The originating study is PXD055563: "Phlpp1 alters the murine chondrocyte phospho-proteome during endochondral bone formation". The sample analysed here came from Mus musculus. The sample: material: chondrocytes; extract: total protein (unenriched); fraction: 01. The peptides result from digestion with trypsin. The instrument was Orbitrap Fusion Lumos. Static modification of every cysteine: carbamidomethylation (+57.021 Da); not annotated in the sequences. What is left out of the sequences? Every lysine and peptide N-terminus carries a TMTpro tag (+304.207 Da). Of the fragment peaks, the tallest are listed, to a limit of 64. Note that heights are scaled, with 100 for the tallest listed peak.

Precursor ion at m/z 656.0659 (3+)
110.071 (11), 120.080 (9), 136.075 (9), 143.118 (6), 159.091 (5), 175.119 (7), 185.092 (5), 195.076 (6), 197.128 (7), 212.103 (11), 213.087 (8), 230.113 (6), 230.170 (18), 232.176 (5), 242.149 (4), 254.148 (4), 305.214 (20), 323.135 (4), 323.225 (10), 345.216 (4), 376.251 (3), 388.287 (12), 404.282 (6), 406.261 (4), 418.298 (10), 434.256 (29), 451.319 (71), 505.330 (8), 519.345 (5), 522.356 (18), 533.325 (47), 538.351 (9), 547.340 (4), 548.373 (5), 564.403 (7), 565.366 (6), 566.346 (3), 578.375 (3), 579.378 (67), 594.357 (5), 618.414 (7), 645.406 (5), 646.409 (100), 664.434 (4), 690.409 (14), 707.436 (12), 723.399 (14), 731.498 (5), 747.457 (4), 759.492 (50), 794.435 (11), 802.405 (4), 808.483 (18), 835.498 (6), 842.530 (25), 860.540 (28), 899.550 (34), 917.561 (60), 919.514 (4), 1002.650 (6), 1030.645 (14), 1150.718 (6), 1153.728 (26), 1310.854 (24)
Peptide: TLVLEGLEKAER
Confidence: 0.99
Formula: C75[13C]14H154N18[15N]4O26
Theoretical neutral mass: 1965.1756 Da
Error: +0.2 ppm
Matched intensity: 23%
Bonds covered: 8 of 11
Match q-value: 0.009
Source protein: von Willebrand factor A domain-containing protein 8 (Vwa8, Q8CC88)
Organism: Mus musculus
Measured neutral mass: 1965.176 Da
Residues whose order the peaks leave open: E8-E11
Peak labels:
b6	917.56
b6-H2O	899.55
b5	860.54
b5-H2O	842.53
tag ion	305.21
b7	1030.65
y1	175.12
b3	618.41
a7	1002.65
b2	519.35
b4	731.50
y5-NH3	919.51
b1	406.26